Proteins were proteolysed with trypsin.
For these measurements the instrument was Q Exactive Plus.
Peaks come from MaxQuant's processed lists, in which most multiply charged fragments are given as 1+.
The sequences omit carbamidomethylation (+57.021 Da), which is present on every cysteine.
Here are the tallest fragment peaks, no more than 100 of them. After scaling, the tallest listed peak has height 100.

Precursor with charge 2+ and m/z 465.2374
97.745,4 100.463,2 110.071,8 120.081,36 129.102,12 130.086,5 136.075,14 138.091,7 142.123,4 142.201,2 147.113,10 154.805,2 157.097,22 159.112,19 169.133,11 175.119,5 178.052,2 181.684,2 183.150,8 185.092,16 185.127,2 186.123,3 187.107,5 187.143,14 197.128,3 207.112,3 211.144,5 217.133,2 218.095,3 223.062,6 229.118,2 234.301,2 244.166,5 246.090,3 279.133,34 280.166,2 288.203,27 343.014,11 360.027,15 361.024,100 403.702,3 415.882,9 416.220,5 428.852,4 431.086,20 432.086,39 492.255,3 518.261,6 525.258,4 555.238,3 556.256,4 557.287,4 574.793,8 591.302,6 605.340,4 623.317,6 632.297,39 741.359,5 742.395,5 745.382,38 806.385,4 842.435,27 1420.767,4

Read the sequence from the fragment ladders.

The precursor, m/z 465.2374 with charge state 2+, has neutral mass 928.460 Da.

Here is the y series, read from the C-terminus and starting from water plus a proton (19.018):
y1 175.119: +156.101 = R
y2 288.203: +113.084 = L/I
y4 518.261: +230.058 = tentatively D + D
y5 632.297: +114.036 = N
y6 745.382: +113.085 = L/I
y7 842.435: +97.053 = P
Whole peptide (MH+) minus the last y ion: 87.03 = S

Combined: SPLN<230.058>LR. These steps give only the mass of each gap. Any L could be I.

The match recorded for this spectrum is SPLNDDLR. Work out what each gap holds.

230.058 Da is DD, whose residues add up to 230.054.
Calculated mass 928.461 Da; observed 928.460 Da.

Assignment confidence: secure
Peak annotations: 157.097 -> a2; 175.119 -> y1; 185.092 -> b2; 280.166 -> b3-H2O; 288.203 -> y2; 518.261 -> y4; 555.238 -> int(PLNDD); 632.297 -> y5; 745.382 -> y6; 842.435 -> y7